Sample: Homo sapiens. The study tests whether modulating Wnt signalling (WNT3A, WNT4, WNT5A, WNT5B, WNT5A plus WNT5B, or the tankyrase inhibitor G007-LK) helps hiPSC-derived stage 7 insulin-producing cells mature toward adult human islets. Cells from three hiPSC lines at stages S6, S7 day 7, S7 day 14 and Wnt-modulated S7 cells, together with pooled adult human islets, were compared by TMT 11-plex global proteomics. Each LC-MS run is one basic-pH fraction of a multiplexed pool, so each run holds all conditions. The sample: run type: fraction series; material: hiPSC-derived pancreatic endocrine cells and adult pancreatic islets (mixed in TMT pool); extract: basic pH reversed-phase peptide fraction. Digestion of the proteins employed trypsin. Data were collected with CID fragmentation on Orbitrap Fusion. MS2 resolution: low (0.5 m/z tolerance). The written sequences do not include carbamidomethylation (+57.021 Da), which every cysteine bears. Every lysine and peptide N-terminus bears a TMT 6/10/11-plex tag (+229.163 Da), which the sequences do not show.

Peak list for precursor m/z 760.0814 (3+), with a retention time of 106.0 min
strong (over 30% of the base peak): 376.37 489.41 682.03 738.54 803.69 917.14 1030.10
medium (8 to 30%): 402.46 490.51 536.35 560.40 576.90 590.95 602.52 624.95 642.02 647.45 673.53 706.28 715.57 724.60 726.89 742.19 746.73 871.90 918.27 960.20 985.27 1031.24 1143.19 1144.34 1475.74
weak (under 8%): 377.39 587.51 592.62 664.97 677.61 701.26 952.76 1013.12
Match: RQAEEIYENIPGLCK (prob. 99%)
Molecular formula: C94[13C]8H166N24[15N]2O30S
Explained intensity: 48%
Neutral mass: 2277.222 Da
Order not fixed by the main ion series: R1-Y7, G12-L13
Assignments: 376.37 (y1); 377.39 (y1 13C); 402.46 (y5(2+)); 536.35 (y2); 560.40 (b7(2+)); 624.95 (b8(2+)); 682.03 (b9(2+)); 706.28 (y4); 738.54 (b10(2+)); 803.69 (y5); 871.90 (b13(2+)); 1475.74 (b10)